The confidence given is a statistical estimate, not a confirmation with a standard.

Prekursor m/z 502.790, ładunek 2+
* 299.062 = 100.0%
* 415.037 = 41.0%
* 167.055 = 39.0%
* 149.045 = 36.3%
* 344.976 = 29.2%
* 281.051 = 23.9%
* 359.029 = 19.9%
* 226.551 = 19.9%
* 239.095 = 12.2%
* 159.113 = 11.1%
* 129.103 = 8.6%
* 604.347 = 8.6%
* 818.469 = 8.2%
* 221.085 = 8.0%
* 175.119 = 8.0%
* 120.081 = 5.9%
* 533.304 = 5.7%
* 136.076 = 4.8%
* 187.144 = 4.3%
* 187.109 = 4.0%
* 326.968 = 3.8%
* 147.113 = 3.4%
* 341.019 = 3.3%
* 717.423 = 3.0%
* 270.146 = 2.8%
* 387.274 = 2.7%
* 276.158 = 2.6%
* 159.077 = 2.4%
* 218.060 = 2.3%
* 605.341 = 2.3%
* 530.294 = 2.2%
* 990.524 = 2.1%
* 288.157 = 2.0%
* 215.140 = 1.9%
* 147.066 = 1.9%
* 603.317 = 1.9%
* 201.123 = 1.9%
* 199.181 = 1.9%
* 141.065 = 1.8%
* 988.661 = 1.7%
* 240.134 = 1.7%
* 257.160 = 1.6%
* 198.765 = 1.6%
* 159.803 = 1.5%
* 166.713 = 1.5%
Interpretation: SVTIAGISTR
ID confidence: strong, 90%
Alternatives: n/a
Modified residues: none | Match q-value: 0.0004 | Order taken from the database: S1-V2, G6-T9
Fragment matches: 159.113 -> a2, 175.119 -> y1, 187.109 -> b2, 270.146 -> b3-H2O, 288.157 -> b3, 533.304 -> y5, 604.347 -> y6, 717.423 -> y7, 818.469 -> y8

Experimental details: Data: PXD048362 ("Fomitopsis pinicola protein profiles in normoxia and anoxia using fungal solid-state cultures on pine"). Source species: Fomitopsis pinicola. Protein cleavage by trypsin. Note that the instrument was Orbitrap Exploris 480.